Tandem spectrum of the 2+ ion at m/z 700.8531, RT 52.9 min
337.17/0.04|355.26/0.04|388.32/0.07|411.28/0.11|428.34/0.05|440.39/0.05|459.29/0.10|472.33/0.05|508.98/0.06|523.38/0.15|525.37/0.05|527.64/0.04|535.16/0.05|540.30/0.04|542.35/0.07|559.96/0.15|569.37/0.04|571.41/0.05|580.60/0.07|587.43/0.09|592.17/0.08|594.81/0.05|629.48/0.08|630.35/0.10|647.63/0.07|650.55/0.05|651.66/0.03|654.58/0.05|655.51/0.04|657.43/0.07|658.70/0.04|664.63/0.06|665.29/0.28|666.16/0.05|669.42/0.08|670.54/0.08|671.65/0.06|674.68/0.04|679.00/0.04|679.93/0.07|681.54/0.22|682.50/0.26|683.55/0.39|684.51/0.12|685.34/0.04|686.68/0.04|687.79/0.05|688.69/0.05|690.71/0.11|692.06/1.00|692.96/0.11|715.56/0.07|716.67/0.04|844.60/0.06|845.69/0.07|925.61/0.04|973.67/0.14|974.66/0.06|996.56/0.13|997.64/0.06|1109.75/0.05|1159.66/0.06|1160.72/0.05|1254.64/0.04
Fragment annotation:
y3+ +LQK: 388.32
y4+ +A: 459.29
y5+ +Q: 587.43
y6+ +Q: 715.56
y7+ +E: 844.60
y8+ +E: 973.67
y9+ +E[Carbamidomethyl]: 1159.66
b3+ +QLE[Carbamidomethyl]: 428.34
b3-NH3+: 411.28
b4-NH3+: 540.30
b5-NH3+: 669.42
b8-NH3+: 996.56
p-H2O++: 692.06
y6+ isotope: 716.67
y8+ isotope: 974.66
b8-NH3+ isotope: 997.64
y9+ isotope: 1160.72
Call: QLE[Carbamidomethyl]EEQQALQK
Confidence: 85%
Modified residues: carbamidomethylation on E3 | Molecular formula: C58H97N17O23 | Explained intensity: 37% | Bond coverage: 7 of 10 | Protein match: Tropomyosin beta chain (TPM2, P07951)

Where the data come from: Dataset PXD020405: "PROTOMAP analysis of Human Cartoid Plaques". The analysed material came from Homo sapiens. The peptides result from digestion with trypsin. The experiment used CID for fragmentation. Fragment m/z values are accurate only to about 0.5.